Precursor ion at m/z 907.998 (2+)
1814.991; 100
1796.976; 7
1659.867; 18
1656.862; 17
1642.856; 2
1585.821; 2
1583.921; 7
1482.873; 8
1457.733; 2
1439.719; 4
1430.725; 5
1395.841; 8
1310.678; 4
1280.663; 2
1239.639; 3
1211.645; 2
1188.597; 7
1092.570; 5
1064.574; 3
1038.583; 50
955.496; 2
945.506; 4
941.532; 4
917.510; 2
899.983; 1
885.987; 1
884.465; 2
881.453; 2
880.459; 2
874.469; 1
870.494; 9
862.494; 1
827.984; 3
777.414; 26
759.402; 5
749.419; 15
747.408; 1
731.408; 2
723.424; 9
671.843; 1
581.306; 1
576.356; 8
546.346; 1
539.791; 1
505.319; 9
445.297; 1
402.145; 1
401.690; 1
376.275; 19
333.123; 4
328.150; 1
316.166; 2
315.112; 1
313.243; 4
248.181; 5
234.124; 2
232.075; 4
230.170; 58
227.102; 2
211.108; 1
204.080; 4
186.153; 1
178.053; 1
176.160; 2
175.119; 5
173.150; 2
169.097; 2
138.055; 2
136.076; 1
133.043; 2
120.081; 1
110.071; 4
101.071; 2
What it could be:
* C[Carbamidomethyl]ATSK[TMT6plex]PAFFAEK[TMT6plex], 99%
Modifications: carbamidomethylation on C1, a TMT 6/10/11-plex tag on K5 and a TMT 6/10/11-plex tag on K12 | Calculated monoisotopic mass: 1813.9802 Da | Share of listed intensity explained: 76% | Protein: Annexin A1 (ANXA1, P04083) | Protein positions: 270-281 | Measured neutral mass: 1813.981 Da
Labelled peaks:
- Imm-F, 120.081
- a1, 133.043
- a2, 204.080
- cleaved tag, 230.170
- b2, 232.075
- b3-H2O, 315.112
- int(PAF), 316.166
- b3, 333.123
- y1, 376.275
- b4-H2O, 402.145
- y2, 505.319
- int(TSK[TMT6plex]), 546.346
- y3, 576.356
- y4, 723.424
- a5, 749.419
- b5-H2O, 759.402
- b5, 777.414
- y11++, 827.984
- y5, 870.494
- b6, 874.469
- a7, 917.510
- y6, 941.532
- b7, 945.506
- y7, 1038.583
- a8, 1064.574
- b8, 1092.570
- a9, 1211.645
- b9, 1239.639
- b10, 1310.678
- y8, 1395.841
- b11, 1439.719
- y9, 1482.873
- y10, 1583.921
- p, 1814.991

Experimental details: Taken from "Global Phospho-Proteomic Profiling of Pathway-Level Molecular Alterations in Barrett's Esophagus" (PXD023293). The analysed material came from Homo sapiens. Experimental condition: material: esophageal biopsy; multiplexed: Barrett's esophagus, paired adjacent normal and non-Barrett's control biopsies. The protease here was trypsin. Spectrometer: Q Exactive HF-X. Processing: isotope clusters collapsed and converted to charge 1; other peaks left as measured.